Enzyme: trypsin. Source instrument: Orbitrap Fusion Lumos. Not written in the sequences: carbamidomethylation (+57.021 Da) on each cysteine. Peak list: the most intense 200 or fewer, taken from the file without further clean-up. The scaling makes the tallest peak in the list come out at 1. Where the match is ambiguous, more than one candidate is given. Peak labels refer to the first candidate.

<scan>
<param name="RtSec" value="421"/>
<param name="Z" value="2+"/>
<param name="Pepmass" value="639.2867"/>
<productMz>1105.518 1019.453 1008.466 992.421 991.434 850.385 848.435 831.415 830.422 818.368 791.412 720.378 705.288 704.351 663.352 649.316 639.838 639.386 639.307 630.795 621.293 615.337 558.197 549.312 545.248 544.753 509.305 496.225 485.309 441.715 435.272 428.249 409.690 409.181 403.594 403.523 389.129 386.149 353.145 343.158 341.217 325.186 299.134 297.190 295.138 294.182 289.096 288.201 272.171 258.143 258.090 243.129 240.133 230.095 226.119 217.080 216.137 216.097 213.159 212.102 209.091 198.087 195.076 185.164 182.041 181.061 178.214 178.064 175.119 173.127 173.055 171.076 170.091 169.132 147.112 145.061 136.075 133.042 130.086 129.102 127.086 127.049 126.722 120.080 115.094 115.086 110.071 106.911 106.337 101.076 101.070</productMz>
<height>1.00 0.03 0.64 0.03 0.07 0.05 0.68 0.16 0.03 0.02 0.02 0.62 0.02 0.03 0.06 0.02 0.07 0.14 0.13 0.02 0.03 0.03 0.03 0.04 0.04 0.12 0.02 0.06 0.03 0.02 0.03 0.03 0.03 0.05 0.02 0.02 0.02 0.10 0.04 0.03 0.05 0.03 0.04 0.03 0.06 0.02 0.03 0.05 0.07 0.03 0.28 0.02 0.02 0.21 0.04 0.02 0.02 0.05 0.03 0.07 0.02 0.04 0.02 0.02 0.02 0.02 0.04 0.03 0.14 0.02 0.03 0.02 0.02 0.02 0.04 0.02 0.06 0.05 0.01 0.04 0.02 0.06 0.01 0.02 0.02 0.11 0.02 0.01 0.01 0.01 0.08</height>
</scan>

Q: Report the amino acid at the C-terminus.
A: Arginine (R).

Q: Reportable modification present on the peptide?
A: No modifications to list.

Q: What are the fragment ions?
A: 101.070 Imm-Q, 120.080 Imm-F, 133.042 Imm-C(cam), 145.061 a_2, 173.055 b_2, 175.119 y_1, 230.095 internal PC-28, 258.090 internal PC, 288.201 y_2, 289.096 internal CQ, 386.149 internal PCQ, 435.272 y_3, 496.225 y_8-17^2, 544.753 y_9-17^2, 549.312 y_4, 558.197 b_5, 663.352 y_5, 720.378 y_6, 831.415 y_7-17, 848.435 y_7, 991.434 y_8-17, 1008.466 y_8, 1105.518 y_9

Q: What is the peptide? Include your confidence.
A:
* GDPCQGNNFLR | confident

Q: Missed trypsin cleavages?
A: There are none.